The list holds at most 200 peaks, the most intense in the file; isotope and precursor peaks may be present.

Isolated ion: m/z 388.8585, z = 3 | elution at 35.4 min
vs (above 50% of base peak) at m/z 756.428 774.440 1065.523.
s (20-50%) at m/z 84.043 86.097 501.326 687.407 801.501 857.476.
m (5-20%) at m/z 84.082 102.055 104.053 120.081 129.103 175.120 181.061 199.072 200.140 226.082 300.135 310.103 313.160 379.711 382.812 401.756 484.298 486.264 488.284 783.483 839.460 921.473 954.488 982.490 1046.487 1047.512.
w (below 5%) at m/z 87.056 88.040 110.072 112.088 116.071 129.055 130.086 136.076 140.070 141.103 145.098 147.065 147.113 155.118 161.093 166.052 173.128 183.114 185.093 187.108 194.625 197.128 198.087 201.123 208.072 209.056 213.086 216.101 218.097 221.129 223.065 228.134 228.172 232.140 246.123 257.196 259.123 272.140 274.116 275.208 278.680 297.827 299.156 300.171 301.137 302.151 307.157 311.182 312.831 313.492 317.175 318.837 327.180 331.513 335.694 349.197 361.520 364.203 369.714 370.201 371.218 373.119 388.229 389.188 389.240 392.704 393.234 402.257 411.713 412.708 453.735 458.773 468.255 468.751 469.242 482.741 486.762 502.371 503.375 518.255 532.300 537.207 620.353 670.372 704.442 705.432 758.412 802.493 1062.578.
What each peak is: 175.120 [y1 +R]; 232.140 [y2 +G]; 194.625 [y3^2 +R]; 501.326 [y4 +I]; 687.407 [y5 +W]; 774.440 [y6 +S]; 921.473 [y7 +M(+15.99)]; 371.218 [y3-NH3]; 484.298 [y4-NH3]; 670.372 [y5-NH3]; 335.694 [y5-NH3^2]; 756.428 [y6-H2O]; 857.476 [y7-CH4SO]; 226.082 [b2-H2O]; 373.119 [b3-H2O]; 102.055 [a1]; 216.101 [a2]; 300.171 [internal-WI]; 86.097 [immonium L/I]; 87.056 [immonium N]; 104.053 [immonium M]; 112.088 [immonium R-NH3]
Peptide: ENM(+15.99)SWIRGR, probability 99%
PTMs: oxidation on M3 | Formula: C48H77N17O15S | Monoisotopic mass: 1163.5506 Da | Mass error: +2.7 ppm | Backbone bonds with an ion: 7 of 8 | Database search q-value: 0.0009 | Source protein: Ankyrin repeat domain-containing protein 13A (ANKRD13A, Q8IZ07) | Location: 165-173 | Organism: Homo sapiens | Order not shown by the fragments: E1-N2

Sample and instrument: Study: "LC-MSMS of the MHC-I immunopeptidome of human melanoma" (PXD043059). Source species: Homo sapiens. Conditions of this sample: extract: MHC class I immunoprecipitated peptides. The samples were not digested with a protease. The mass spectrometer was orbitrap.